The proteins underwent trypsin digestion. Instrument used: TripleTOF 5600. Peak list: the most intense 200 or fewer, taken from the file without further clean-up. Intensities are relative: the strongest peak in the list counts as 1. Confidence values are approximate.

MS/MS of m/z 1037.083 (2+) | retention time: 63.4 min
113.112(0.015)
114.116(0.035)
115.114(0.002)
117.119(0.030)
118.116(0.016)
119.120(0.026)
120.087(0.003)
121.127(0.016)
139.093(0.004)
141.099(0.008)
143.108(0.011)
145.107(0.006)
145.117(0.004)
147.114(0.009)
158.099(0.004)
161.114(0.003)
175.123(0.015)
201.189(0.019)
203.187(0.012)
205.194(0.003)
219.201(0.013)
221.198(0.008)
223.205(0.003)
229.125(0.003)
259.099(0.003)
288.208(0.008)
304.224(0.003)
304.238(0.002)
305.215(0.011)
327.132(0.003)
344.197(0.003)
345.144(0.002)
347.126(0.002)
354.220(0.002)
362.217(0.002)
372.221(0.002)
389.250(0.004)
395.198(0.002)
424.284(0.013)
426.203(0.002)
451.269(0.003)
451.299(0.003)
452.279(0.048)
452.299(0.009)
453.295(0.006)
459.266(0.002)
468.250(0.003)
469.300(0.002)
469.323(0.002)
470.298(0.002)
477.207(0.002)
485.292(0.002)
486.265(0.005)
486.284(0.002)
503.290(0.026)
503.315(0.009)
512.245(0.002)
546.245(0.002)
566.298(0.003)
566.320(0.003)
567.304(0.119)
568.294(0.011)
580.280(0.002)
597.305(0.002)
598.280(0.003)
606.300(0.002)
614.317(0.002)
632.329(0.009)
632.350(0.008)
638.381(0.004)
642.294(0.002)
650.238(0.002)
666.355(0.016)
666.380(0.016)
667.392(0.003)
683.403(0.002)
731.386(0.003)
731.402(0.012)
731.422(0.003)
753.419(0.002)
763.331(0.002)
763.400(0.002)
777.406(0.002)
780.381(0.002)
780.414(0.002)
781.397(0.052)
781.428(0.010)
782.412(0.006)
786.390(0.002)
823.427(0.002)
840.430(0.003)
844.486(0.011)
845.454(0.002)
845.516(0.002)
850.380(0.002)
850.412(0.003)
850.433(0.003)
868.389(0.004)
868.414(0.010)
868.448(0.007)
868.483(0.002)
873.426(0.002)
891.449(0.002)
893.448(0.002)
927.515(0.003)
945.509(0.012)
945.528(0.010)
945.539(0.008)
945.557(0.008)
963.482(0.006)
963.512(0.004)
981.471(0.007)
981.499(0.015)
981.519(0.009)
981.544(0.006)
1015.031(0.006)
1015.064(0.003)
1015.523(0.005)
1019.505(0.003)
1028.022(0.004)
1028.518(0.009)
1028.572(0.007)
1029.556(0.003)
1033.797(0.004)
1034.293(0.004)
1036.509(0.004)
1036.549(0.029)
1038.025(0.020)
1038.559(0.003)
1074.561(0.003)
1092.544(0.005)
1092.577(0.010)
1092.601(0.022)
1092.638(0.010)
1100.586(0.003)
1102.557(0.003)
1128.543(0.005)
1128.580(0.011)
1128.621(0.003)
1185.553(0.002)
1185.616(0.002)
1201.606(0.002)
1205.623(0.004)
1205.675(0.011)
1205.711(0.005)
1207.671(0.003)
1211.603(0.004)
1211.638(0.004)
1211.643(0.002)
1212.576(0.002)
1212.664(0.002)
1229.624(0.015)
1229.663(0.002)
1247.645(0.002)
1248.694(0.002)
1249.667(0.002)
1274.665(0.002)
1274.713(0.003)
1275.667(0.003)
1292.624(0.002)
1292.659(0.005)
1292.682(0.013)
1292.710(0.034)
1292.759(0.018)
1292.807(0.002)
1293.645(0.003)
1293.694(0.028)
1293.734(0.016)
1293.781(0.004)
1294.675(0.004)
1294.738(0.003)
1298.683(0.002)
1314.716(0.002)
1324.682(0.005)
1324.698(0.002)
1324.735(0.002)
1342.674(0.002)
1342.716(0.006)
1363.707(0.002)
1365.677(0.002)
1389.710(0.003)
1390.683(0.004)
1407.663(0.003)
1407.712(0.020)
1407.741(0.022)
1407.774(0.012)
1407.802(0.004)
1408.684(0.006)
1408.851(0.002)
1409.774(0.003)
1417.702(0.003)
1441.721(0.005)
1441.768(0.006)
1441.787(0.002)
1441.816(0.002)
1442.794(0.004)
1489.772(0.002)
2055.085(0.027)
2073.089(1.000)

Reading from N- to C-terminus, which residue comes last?
R, arginine.

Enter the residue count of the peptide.
It contains 15 residues.

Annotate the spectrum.
b2 567.304
b4 781.397
b1 452.279
tag reporter 114.116
y11 1292.710
tag reporter 117.119
tag reporter 119.120
y4 503.290
y12 1407.741
y9 1092.601
b3 666.380
tag reporter 118.116
b8 1229.624
tag reporter 113.112
a1 424.284
y6 731.402
b7 1128.580
y10 1205.675
y7 844.486
y8 945.528
b6 981.519
y5 632.329
b9 1342.716
y4-NH3 486.265
b8-H2O 1211.603
b6-H2O 963.512
a3 638.381
y3 389.250
b10 M+1 1442.794
y11-H2O 1274.713
y11-NH3 1275.667
a7 1100.586
y12-H2O 1389.710
y8-H2O 927.515
b5-H2O 850.412
b10 1441.787
tag reporter 115.114
y3-NH3 372.221
b9-H2O 1324.698
a9 1314.716
y5-H2O 614.317
y13-NH3 1489.772

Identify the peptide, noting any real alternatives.
(itraq8)-FDVDSLFTLVENTLR (0.99)

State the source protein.
Protein SIEVE ELEMENT OCCLUSION B (DS421_19g660000, A0A6B9V9X0), residues 43 to 57; number of other genes with the same peptide: 1.

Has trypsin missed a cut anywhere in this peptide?
Zero.

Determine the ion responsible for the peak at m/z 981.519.
At m/z 981.519 the ion is b6, which denotes the first 6 residues (FDVDSL), charge 1+.